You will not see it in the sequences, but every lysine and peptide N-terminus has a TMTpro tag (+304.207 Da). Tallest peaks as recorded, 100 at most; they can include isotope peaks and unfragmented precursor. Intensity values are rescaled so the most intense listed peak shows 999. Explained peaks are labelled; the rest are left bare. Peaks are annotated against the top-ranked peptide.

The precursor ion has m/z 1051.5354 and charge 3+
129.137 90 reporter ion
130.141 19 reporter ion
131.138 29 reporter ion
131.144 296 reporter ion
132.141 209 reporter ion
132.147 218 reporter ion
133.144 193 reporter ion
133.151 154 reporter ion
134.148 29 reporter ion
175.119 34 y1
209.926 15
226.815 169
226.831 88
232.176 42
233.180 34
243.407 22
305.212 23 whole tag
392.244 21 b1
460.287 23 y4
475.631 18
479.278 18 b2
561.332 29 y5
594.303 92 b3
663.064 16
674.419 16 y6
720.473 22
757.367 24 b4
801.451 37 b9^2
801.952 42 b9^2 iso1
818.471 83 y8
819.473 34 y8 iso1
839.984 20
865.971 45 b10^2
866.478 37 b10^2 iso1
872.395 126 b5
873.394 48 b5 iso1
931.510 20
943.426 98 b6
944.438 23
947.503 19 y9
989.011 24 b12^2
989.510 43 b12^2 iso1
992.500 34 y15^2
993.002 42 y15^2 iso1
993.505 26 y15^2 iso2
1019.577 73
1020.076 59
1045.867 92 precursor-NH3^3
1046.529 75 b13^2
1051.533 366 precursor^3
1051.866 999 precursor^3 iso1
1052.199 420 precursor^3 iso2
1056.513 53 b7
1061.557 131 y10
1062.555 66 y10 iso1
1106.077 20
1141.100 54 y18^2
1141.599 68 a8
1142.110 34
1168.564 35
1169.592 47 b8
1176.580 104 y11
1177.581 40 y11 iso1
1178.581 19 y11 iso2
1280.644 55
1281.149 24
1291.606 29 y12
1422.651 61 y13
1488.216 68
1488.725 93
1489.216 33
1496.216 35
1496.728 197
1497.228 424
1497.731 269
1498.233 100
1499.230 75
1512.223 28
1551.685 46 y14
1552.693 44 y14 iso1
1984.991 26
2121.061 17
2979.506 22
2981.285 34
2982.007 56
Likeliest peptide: SSDYDAIIKEMDDNEGSLTLATR (99%)
Modified residues: only the fixed ones
Molecular formula: C121[13C]14H220N30[15N]4O49S
Calculated mass: 3151.5840 Da
Precursor error: +0.1 ppm
Matched intensity: 69%
Backbone bonds with an ion: 19 of 22
Observed mass: 3151.584 Da
Stretches of unproven order: G16-S17, L20-T22

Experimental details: Digestion protease: trypsin. Instrument for these spectra: Orbitrap Fusion Lumos.